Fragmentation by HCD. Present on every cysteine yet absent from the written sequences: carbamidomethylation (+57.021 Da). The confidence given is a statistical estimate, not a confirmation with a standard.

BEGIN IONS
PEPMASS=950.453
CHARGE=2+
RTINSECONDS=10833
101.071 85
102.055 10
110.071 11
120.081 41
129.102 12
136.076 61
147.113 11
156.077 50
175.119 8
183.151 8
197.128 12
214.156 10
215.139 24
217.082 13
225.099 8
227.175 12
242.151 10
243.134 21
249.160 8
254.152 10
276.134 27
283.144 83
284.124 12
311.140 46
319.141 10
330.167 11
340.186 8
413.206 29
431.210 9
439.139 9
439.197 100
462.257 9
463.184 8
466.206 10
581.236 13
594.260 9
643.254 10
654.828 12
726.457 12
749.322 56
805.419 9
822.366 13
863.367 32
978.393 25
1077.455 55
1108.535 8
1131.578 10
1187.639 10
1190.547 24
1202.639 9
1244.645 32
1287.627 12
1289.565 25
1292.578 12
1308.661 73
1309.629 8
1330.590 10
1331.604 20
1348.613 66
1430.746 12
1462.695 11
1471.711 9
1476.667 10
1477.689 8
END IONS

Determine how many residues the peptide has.
16 residues long.

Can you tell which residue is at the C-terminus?
That is histidine (H).

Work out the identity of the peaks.
y1 = 156.08, y2 = 319.14, y3 = 466.21, y4 = 581.24, y6 = 749.32, y7 = 863.37, y8 = 978.39, y9 = 1077.46, y10 = 1190.55, y12 = 1348.61, b2 = 311.14, b3 = 439.20, y12-H2O = 1330.59, y12-NH3 = 1331.60, b7-H2O = 805.42, a2 = 283.14, int. TI-H2O = 197.13, int. QI-CO = 214.16, int. TI = 215.14, int. QI = 242.15, int. FQ = 276.13, int. PAD = 284.12, Imm-Q = 101.07, Imm-H = 110.07, Imm-F = 120.08, Imm-Y = 136.08

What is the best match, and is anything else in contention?
YFQIGTIVDNPADFYH (prob. 0.99)